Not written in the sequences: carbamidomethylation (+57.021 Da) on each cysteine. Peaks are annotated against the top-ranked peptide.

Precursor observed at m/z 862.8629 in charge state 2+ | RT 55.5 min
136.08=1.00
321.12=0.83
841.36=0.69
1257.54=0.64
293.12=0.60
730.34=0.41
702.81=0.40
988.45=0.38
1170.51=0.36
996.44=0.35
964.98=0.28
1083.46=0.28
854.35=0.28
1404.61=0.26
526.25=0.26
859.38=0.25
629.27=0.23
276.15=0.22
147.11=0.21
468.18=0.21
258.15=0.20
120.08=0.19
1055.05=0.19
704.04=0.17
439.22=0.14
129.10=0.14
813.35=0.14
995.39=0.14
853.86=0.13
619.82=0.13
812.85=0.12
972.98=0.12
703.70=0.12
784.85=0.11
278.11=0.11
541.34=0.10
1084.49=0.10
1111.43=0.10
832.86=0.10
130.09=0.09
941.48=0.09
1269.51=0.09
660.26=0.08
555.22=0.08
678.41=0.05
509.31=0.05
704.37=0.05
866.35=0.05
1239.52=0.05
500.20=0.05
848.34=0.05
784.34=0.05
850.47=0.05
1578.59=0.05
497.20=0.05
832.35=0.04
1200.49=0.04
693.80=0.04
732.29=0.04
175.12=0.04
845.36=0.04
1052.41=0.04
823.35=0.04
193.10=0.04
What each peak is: y1 +K 147.11, y2 +E 276.15, y3 +Y 439.22, y4 +S 526.25, y6 +GF 730.34, y7 +E 859.38, y8 +H 996.44, y9 +S 1083.46, y10 +S 1170.51, y11 +S 1257.54, y11(2+) 629.27, y12 +F 1404.61, y12(2+) 702.81, y13(2+) +Y 784.34, y14(2+) +G 812.85, b3 +[Carbamyl]-GGY 321.12, b4 +F 468.18, b5 +S 555.22, b8 +SSH 866.35, b9 +E 995.39, b10 +G 1052.41, y1-H2O 129.10, y1-NH3 130.09, y2-H2O 258.15, y7-H2O 841.36, y11-H2O 1239.52, y12-H2O(2+) 693.80, b8-H2O 848.34, a3 293.12, p-H2O(2+) 853.86, p-NH3(2+) 854.35, F immonium 120.08, Y immonium 136.08, y14(2+) iso1 813.35
Proposed sequence: [Carbamyl]-GGYFSSSHEGFSYEK
Match probability: 99%
Elemental formula: C77H101N19O27
Calculated mass: 1723.7114 Da
Mass error: -0.1 ppm
Explained intensity: 76%
Species: Homo sapiens
Measured neutral mass: 1723.711 Da
Residues the ladder does not order: none

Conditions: Sample from Homo sapiens. The peptides result from digestion with trypsin. Method used for fragmentation: HCD.